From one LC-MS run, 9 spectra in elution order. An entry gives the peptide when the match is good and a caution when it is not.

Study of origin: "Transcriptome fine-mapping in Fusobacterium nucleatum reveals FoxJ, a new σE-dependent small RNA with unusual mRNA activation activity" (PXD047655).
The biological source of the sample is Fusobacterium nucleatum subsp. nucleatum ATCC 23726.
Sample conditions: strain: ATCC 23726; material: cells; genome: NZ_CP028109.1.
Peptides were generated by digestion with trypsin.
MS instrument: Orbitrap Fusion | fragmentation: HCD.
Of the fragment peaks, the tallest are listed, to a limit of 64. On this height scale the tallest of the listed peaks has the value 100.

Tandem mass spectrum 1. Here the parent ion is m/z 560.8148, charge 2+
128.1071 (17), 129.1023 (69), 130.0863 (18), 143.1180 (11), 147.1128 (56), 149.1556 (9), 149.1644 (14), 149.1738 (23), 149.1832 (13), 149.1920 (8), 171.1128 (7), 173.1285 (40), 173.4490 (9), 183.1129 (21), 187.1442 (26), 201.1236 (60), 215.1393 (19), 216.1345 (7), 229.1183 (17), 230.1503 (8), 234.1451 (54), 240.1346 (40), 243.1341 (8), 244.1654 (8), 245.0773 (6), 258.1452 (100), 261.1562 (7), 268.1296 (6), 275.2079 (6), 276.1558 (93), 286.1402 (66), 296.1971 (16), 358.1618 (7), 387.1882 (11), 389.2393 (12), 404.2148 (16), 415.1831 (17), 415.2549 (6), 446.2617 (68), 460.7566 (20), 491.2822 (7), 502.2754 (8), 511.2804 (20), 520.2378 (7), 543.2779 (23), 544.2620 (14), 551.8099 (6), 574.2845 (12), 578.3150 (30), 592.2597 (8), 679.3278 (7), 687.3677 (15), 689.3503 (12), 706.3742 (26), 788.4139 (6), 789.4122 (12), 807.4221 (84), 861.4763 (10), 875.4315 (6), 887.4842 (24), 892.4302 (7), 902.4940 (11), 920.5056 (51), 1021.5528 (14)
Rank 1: VTLTQSK(+14.02)DSK
Match confidence: 0.75
Also possible: VTLTQSKD(+14.02)SK [0.10]
Assigned peaks (best match): [(129.1023, "y1-H2O"), (130.0863, "y1-NH3"), (147.1128, "y1"), (173.1285, "a2"), (183.1129, "b2-H2O"), (187.1442, "internal-TL-CO"), (201.1236, "b2"), (215.1393, "internal-TL"), (216.1345, "y2-H2O"), (230.1503, "internal-SK(+14.02)"), (234.1451, "y2"), (258.1452, "internal-K(+14.02)D"), (296.1971, "b3-H2O"), (404.2148, "y7^2"), (415.2549, "b4"), (460.7566, "y8^2"), (491.2822, "y4"), (502.2754, "y9-H2O^2"), (511.2804, "y9^2"), (551.8099, "parent-H2O^2"), (578.3150, "y5"), (689.3503, "y6-NH3"), (706.3742, "y6"), (789.4122, "y7-H2O"), (807.4221, "y7"), (887.4842, "b8"), (902.4940, "y8-H2O"), (920.5056, "y8"), (1021.5528, "y9")]

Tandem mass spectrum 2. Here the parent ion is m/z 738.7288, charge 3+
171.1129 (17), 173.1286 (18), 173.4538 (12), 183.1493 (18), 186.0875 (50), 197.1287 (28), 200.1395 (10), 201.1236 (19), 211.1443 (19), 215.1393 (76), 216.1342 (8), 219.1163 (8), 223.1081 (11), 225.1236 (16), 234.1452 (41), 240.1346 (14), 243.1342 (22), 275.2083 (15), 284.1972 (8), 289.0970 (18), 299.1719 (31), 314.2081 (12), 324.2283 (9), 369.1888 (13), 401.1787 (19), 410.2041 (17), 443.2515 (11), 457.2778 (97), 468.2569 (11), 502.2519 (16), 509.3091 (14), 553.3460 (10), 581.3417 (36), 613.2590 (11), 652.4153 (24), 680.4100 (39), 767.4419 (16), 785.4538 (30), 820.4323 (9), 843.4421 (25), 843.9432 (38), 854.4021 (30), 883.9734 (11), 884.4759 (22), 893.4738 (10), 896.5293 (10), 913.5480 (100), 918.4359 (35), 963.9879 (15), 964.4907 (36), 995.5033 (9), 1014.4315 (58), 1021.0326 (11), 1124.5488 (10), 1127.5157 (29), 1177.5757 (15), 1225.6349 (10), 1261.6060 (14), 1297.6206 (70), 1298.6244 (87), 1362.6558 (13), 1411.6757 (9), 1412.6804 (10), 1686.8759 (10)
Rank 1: EIGQVPLLTHEEEIDYAKK isolated at M+2
Match confidence: 0.85
Also possible: none
PTMs: none
Chemical formula: C99H158N24O33
Share of listed intensity explained: 20%
Bond coverage: 8 of 18
Residues whose order the peaks leave open: E1-I2, G3-V5, P6-L8, E12-D15, Y16-A17
Assigned peaks: [(215.1393, "a2"), (225.1236, "b2-H2O"), (243.1342, "b2"), (275.2083, "y2"), (410.2041, "b4-H2O"), (509.3091, "y4"), (843.4421, "y14^2"), (843.9432, "y14^2 M+1"), (883.9734, "y15-H2O^2"), (884.4759, "y15-H2O^2 M+1"), (995.5033, "y8"), (1124.5488, "y9"), (1261.6060, "y10"), (1362.6558, "y11")]

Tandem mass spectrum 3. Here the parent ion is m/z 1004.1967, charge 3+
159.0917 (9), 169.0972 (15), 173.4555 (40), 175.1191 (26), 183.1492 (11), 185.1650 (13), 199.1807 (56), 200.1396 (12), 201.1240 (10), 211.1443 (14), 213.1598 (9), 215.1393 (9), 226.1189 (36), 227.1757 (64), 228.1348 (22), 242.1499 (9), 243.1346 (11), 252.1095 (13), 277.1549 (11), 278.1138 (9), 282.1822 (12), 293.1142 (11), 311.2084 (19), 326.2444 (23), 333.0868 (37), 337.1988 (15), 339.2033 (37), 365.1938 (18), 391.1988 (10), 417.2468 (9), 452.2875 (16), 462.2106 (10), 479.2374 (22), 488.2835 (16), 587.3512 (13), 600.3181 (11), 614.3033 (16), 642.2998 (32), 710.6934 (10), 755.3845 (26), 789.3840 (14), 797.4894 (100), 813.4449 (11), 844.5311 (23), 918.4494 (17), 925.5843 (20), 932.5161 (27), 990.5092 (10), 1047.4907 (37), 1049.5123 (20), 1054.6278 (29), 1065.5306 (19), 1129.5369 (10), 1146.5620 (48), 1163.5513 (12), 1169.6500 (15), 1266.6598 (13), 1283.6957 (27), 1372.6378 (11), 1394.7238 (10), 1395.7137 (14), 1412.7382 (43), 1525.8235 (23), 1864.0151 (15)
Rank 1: AGVHNYIYEVPAGLIENDEKPIVALER isolated at M+1
Match confidence: 0.99
Also possible: none
PTMs: none
Chemical formula: C136H213N35O42
Share of listed intensity explained: 78%
Bond coverage: 19 of 26
Residues whose order the peaks leave open: A1-V3, P11-L14, P21-I22, L25-E26
Assigned peaks: [(169.0972, "internal-PA"), (175.1191, "y1"), (183.1492, "internal-PI-CO"), (185.1650, "internal-IV-CO"), (199.1807, "internal-LI-CO"), (200.1396, "a3"), (211.1443, "internal-PI"), (213.1598, "internal-IV"), (215.1393, "internal-IE-CO"), (226.1189, "internal-PAG"), (227.1757, "internal-LI"), (228.1348, "b3"), (242.1499, "internal-AGL"), (243.1346, "internal-IE"), (252.1095, "internal-HN"), (277.1549, "internal-YI"), (278.1138, "internal-NY"), (293.1142, "internal-YE"), (337.1988, "a4"), (339.2033, "internal-PAGL"), (365.1938, "b4"), (391.1988, "internal-NYI"), (417.2468, "y3"), (452.2875, "internal-PAGLI"), (462.2106, "b5-NH3"), (479.2374, "b5"), (488.2835, "y4"), (587.3512, "y5"), (614.3033, "a6"), (642.2998, "b6"), (755.3845, "b7"), (797.4894, "y7"), (918.4494, "b8"), (925.5843, "y8"), (932.5161, "y17^2"), (1047.4907, "b9"), (1054.6278, "y9"), (1129.5369, "b10-NH3"), (1146.5620, "b10"), (1169.6500, "y10"), (1266.6598, "y11-NH3"), (1283.6957, "y11"), (1394.7238, "y12-H2O"), (1395.7137, "y12-NH3"), (1412.7382, "y12"), (1525.8235, "y13"), (1864.0151, "y17")]

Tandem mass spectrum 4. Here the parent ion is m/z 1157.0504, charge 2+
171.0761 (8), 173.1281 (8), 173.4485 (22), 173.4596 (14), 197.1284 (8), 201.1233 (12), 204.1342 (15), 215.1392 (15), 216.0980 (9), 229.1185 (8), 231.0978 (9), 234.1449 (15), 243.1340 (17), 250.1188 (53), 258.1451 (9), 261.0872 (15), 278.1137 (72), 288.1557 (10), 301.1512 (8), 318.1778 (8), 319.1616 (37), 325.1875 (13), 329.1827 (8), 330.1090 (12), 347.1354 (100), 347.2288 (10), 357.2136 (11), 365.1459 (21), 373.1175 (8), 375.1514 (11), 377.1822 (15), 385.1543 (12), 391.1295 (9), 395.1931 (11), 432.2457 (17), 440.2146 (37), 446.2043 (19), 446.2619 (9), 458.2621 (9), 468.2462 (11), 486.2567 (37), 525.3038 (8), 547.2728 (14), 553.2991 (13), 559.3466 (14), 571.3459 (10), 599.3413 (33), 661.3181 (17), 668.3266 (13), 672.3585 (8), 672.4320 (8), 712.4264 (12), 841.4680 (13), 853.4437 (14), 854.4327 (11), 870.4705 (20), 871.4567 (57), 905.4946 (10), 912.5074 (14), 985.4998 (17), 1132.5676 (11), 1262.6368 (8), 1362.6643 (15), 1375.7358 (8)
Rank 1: NYSVTSADITEFNPLNDIN(+0.98)GK
Match confidence: 0.95
Also possible: none
PTMs: deamidation on N19
Chemical formula: C100H153N25O38
Share of listed intensity explained: 61%
Bond coverage: 11 of 20
Residues whose order the peaks leave open: N1-Y2, V4-I9, T10-E11, P14-L15, G20-K21
Assigned peaks: [(173.1281, "internal-VT-CO"), (197.1284, "internal-IT-H2O"), (201.1233, "internal-VT"), (204.1342, "y2"), (215.1392, "internal-IT"), (229.1185, "internal-DI"), (231.0978, "internal-TE"), (250.1188, "a2"), (261.0872, "b2-NH3"), (278.1137, "b2"), (288.1557, "internal-SVT"), (301.1512, "y3-H2O"), (319.1616, "y3"), (325.1875, "internal-NPL"), (347.1354, "b3-H2O"), (365.1459, "b3"), (375.1514, "internal-TSAD"), (432.2457, "y4"), (440.2146, "internal-PLND"), (446.2043, "b4-H2O"), (547.2728, "y5"), (553.2991, "internal-PLNDI"), (661.3181, "y6"), (668.3266, "internal-PLNDIN(+0.98)"), (853.4437, "y8-H2O"), (854.4327, "y8-NH3"), (871.4567, "y8"), (985.4998, "y9"), (1132.5676, "y10"), (1362.6643, "y12")]

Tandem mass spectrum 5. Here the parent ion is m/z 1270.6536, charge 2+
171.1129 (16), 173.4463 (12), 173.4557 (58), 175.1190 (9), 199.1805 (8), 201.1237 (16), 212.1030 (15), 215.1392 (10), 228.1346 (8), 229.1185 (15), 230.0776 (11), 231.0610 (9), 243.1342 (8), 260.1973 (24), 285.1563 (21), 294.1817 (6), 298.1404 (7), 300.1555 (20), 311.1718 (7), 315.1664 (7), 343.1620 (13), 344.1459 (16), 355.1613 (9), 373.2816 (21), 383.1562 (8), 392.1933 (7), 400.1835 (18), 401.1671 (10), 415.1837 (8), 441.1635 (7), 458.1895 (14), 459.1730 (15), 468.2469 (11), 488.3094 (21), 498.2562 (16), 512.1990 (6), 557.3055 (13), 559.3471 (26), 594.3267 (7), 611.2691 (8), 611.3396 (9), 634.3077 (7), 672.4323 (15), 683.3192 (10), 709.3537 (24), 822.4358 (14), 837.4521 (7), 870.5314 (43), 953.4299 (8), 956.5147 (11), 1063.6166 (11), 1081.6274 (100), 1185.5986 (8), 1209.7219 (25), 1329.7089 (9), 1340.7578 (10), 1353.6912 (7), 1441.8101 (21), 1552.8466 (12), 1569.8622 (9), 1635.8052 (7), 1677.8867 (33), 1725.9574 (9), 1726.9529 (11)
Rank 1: GLNDLDADGVQTMKPNPTLADLLK isolated at M+1
Match confidence: 0.30
Also possible: GLN(+0.98)DLDADGVQTMKPNPTLADLLK [0.20]
Assigned peaks (best match): [(171.1129, "b2"), (201.1237, "internal-DL-CO"), (212.1030, "internal-PN"), (215.1392, "internal-TL"), (228.1346, "internal-LN"), (229.1185, "internal-DL"), (230.0776, "internal-ND"), (260.1973, "y2"), (285.1563, "b3"), (300.1555, "internal-LDA"), (343.1620, "internal-LND"), (344.1459, "internal-DLD"), (373.2816, "y3"), (383.1562, "b4-NH3"), (400.1835, "b4"), (415.1837, "internal-DLDA"), (458.1895, "internal-NDLD"), (488.3094, "y4"), (498.2562, "internal-PTLAD"), (559.3471, "y5"), (594.3267, "internal-PNPTLA"), (611.2691, "b6-NH3"), (611.3396, "internal-PTLADL"), (672.4323, "y6"), (870.5314, "y8"), (953.4299, "b10-NH3"), (956.5147, "y18^2"), (1063.6166, "y10-H2O"), (1081.6274, "y10"), (1209.7219, "y11"), (1340.7578, "y12"), (1441.8101, "y13"), (1552.8466, "y14-NH3"), (1569.8622, "y14"), (1725.9574, "y16"), (1726.9529, "y16 M+1")]

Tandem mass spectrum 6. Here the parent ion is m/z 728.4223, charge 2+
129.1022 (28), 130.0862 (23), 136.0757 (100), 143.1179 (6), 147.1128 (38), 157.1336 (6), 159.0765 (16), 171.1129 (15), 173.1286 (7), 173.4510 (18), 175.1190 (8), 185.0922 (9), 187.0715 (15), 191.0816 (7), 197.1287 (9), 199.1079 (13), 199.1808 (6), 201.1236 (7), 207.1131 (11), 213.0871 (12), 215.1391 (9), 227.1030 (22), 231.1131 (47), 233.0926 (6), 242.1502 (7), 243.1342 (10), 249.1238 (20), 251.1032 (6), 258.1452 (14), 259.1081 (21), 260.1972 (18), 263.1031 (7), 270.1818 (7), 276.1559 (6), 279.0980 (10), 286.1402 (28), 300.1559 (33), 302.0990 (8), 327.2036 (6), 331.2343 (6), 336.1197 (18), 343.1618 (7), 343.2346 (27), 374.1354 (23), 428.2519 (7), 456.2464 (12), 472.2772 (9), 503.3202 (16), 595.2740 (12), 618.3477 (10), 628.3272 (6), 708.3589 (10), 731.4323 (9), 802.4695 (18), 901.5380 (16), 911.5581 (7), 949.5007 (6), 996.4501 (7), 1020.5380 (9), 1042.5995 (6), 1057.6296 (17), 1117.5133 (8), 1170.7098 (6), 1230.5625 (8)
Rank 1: DGIIGVVALN(+0.98)GSVIK
Match confidence: 0.99
Also possible: none
PTMs: deamidation on N10
Chemical formula: C65H114N16O21
Share of listed intensity explained: 33%
Bond coverage: 10 of 14
Residues whose order the peaks leave open: D1-I3, G11-V13
Assigned peaks: [(129.1022, "y1-H2O"), (130.0862, "y1-NH3"), (147.1128, "y1"), (258.1452, "a3"), (260.1972, "y2"), (270.1818, "internal-IGV"), (286.1402, "b3"), (300.1559, "internal-ALN(+0.98)"), (327.2036, "internal-GVVA"), (428.2519, "a5"), (456.2464, "b5"), (503.3202, "y5"), (618.3477, "y6"), (731.4323, "y7"), (802.4695, "y8"), (901.5380, "y9"), (1057.6296, "y11"), (1170.7098, "y12")]

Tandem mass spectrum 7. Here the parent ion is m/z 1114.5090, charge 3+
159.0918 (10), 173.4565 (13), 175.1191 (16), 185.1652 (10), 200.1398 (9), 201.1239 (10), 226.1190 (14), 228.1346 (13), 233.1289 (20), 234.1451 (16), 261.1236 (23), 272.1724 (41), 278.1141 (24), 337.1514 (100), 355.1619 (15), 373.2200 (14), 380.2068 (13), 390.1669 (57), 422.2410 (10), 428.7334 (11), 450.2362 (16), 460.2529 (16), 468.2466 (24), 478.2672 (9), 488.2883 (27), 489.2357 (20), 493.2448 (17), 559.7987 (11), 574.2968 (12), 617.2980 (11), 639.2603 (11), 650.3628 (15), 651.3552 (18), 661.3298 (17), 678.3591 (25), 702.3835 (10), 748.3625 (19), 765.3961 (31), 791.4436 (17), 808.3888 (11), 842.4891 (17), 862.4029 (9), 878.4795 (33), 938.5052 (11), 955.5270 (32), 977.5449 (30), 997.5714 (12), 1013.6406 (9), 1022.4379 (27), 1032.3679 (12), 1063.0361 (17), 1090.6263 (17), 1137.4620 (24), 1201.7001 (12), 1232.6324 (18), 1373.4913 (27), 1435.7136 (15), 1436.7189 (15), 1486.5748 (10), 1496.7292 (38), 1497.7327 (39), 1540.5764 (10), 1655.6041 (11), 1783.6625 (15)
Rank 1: EPQLPPPPVYNLVLGADC(+57.02)NEDC(+57.02)NSSNSTPR isolated at M+1
Match confidence: 0.75
Also possible: EPQLPPPPVYN(+0.98)LVLGADC(+57.02)NEDC(+57.02)NSSNSTPR [0.25]
Assigned peaks (best match): [(175.1191, "y1"), (272.1724, "y2"), (337.1514, "b3-H2O"), (355.1619, "b3"), (373.2200, "y3"), (450.2362, "b4-H2O"), (460.2529, "y4"), (468.2466, "b4"), (488.2883, "internal-PPPPV"), (574.2968, "y5"), (651.3552, "internal-PPPPVY"), (661.3298, "y6"), (748.3625, "y7"), (862.4029, "y8"), (938.5052, "b9-NH3"), (955.5270, "b9"), (1022.4379, "y9"), (1137.4620, "y10"), (1232.6324, "b11"), (1540.5764, "y13"), (1655.6041, "y14"), (1783.6625, "y16")]

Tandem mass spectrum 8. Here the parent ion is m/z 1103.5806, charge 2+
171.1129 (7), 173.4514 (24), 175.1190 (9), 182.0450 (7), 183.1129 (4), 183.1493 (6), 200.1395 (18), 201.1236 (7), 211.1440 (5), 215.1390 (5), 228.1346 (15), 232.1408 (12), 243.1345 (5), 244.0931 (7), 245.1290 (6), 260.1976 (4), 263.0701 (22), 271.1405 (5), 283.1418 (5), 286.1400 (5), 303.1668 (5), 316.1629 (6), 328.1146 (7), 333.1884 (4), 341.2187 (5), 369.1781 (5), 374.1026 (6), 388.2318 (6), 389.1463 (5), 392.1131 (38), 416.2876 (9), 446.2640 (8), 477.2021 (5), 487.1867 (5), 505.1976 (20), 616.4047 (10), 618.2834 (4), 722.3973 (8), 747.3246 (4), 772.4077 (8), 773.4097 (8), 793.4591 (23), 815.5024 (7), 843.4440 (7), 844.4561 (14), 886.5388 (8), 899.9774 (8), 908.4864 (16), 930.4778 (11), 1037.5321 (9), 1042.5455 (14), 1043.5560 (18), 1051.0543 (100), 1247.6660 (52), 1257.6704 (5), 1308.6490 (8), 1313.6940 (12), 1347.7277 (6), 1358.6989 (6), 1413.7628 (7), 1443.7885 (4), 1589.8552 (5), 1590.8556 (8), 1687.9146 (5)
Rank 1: DM(+15.99)QLIELNEAFAAQSLGVIK
Match confidence: 0.90
Also possible: none
PTMs: oxidation on M2
Chemical formula: C97H160N24O32S
Share of listed intensity explained: 14%
Bond coverage: 8 of 19
Residues whose order the peaks leave open: D1-M2, Q3-I5, E6-L7, N8-F11, A13-Q14, S15-L16, G17-V18, I19-K20
Assigned peaks: [(260.1976, "y2"), (263.0701, "b2"), (374.1026, "b3-NH3"), (416.2876, "y4"), (487.1867, "b4-NH3"), (616.4047, "y6"), (722.3973, "y14-NH3^2"), (815.5024, "y8"), (886.5388, "y9"), (1347.7277, "y13"), (1443.7885, "y14-NH3"), (1589.8552, "y15"), (1590.8556, "y15 M+1")]

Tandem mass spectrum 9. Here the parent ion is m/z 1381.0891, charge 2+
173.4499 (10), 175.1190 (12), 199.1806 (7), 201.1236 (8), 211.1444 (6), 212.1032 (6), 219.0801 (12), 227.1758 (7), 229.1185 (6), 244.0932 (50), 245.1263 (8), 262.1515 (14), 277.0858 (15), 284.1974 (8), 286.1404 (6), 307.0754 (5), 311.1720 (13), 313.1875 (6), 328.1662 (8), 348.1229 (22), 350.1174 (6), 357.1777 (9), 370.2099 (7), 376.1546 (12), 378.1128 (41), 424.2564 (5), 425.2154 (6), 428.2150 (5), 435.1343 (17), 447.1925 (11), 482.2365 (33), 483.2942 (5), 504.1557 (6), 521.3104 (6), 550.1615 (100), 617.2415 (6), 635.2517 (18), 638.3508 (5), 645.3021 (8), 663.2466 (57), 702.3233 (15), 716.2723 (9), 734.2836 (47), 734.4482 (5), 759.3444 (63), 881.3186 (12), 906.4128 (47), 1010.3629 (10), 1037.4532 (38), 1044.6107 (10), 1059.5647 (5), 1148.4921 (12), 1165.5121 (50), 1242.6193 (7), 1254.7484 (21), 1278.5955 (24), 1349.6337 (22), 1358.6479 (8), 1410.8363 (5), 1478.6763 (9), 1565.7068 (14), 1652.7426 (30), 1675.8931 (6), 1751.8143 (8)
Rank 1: C(+39.99)YAGDIAM(+15.99)EVSSEAIQMFGGYGYSR
Match confidence: 0.75
Also possible: none
Assigned peaks: [(175.1190, "y1"), (201.1236, "internal-DI-CO"), (219.0801, "internal-AM(+15.99)"), (229.1185, "internal-DI"), (244.0932, "internal-AGD"), (245.1263, "y2-NH3"), (262.1515, "y2"), (277.0858, "internal-M(+15.99)E"), (286.1404, "internal-GDI"), (307.0754, "b2"), (313.1875, "internal-AIQ"), (348.1229, "internal-AM(+15.99)E"), (350.1174, "a3"), (357.1777, "internal-AGDI"), (376.1546, "internal-M(+15.99)EV"), (378.1128, "b3"), (425.2154, "y3"), (435.1343, "b4"), (447.1925, "internal-DIAM(+15.99)"), (482.2365, "y4"), (550.1615, "b5"), (635.2517, "a6"), (645.3021, "y5"), (663.2466, "b6"), (702.3233, "y6"), (716.2723, "b7-H2O"), (734.2836, "b7"), (759.3444, "y7"), (881.3186, "b8"), (906.4128, "y8"), (1010.3629, "b9"), (1037.4532, "y9"), (1148.4921, "y10-NH3"), (1165.5121, "y10"), (1278.5955, "y11"), (1349.6337, "y12"), (1478.6763, "y13"), (1565.7068, "y14"), (1652.7426, "y15"), (1751.8143, "y16")]